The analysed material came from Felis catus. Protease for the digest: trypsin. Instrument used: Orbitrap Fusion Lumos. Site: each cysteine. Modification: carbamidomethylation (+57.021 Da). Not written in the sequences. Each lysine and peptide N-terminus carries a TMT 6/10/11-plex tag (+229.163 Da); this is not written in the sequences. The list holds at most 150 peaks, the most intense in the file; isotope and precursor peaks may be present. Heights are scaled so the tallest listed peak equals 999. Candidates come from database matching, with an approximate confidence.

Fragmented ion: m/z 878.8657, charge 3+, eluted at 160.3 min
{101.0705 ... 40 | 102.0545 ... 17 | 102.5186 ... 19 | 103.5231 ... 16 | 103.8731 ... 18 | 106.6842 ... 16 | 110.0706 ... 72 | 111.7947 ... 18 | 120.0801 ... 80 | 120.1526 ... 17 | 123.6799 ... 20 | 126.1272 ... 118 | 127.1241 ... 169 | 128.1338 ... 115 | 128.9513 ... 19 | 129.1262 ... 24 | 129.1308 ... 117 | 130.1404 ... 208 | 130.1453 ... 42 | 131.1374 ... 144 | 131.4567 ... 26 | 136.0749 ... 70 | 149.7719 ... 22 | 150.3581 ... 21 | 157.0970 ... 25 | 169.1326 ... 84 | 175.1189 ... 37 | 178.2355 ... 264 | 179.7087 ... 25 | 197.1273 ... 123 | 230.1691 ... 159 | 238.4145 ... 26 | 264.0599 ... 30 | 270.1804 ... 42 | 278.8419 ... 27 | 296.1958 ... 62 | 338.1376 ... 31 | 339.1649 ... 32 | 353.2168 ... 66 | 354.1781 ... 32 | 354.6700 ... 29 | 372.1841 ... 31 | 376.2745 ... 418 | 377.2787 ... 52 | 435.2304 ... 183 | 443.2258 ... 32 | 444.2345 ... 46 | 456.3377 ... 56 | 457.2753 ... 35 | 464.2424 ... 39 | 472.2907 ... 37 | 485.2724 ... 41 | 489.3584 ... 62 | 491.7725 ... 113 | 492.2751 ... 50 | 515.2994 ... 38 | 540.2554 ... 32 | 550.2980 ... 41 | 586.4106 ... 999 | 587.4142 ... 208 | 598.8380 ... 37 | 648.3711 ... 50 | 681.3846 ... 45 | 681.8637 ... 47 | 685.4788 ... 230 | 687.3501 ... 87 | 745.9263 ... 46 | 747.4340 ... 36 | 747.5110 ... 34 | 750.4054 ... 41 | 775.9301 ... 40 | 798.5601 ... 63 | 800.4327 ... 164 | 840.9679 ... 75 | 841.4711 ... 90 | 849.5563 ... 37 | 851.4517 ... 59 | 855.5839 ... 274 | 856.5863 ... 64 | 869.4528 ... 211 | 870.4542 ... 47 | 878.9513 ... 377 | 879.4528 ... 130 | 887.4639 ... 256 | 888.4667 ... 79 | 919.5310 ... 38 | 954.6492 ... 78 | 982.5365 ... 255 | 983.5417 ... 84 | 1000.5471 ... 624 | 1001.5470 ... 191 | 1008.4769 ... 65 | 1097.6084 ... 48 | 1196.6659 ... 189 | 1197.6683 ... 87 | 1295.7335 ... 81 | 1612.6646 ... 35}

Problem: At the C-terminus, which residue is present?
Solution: It is lysine (K).

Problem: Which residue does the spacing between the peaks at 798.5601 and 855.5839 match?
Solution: A residue mass of 57.0215, that of glycine (G), matches the observed gap of 57.0238.

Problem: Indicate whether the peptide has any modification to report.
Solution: No.

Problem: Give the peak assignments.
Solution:
376.2745,y1 +K
489.3584,y2 +L
586.4106,y3 +P
685.4788,y4 +V
798.5601,y5 +L
855.5839,y6 +G
954.6492,y7 +V
687.3501,b4
800.4327,b5 +L
887.4639,b6 +S
1000.5471,b7 +L
1097.6084,b8 +P
1196.6659,b9 +V
1295.7335,b10 +V
869.4528,b6-H2O
982.5365,b7-H2O
157.0970,internal-VG
169.1326,internal-PV-CO
197.1273,internal-PV
270.1804,internal-LVG
296.1958,internal-PVV
353.2168,internal-PVVG
372.1841,internal-VGSQ
101.0705,immonium Q
102.0545,immonium E
230.1691,tag ion
126.1272,tag reporter
127.1241,tag reporter
128.1338,tag reporter
129.1262,tag reporter
129.1308,tag reporter
130.1404,tag reporter
130.1453,tag reporter
131.1374,tag reporter
377.2787,y1 13C
587.4142,y3 13C
856.5863,y6 13C
870.4542,b6-H2O 13C
888.4667,b6 13C
983.5417,b7-H2O 13C
1001.5470,b7 13C
1197.6683,b9 13C

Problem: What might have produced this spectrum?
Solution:
  EAQELSLPVVGSQLVGLVPLK | 0.99

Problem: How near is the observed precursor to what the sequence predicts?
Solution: m/z (calc) = 878.8664; error = -0.8 ppm.

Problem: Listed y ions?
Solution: y1, y2, y3, y4, y5, y6 and y7.

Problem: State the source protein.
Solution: Formimidoyltransferase-cyclodeaminase (FTCD, A0ABI8AES8), residues 256 to 276.